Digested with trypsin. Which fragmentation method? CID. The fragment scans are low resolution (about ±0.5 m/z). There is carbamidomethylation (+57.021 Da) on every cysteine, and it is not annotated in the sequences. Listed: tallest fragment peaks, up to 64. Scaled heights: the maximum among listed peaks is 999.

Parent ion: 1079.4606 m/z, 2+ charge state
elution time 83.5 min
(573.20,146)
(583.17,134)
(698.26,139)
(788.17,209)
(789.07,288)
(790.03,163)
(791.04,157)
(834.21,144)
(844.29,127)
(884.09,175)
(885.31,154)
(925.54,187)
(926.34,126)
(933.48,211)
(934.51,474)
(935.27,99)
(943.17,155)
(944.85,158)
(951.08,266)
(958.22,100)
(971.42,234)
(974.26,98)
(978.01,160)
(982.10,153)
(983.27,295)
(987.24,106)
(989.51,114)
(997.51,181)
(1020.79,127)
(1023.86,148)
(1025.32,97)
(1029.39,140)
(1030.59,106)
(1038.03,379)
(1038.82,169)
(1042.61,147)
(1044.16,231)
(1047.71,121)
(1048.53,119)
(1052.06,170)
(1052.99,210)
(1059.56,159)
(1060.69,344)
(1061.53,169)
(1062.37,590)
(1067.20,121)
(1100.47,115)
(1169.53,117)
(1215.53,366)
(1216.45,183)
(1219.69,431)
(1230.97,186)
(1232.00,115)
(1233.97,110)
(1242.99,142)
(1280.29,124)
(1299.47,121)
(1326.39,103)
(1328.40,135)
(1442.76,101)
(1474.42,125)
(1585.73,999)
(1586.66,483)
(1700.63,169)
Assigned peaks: 583.17: y4, 698.26: y5, 971.42: y7, 1100.47: y8, 1215.53: y9, 1585.73: y13, 1700.63: y14, 951.08: y16 2+, 1044.16: y17 2+, 573.20: b5, 844.29: b8, 1169.53: b11-H2O, 1216.45: y9 isotope, 1586.66: y13 isotope
Candidates, best first:
- AWEADPSSVDESWDNFFR | near certain
Calculated monoisotopic mass: 2156.9076 Da; Precursor mass error: -0.4 ppm; Matched intensity: 29%; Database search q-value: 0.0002; Measured neutral mass: 2156.907 Da; Order taken from the database: E3-A4, P6-S8, S12-W13, N15-R18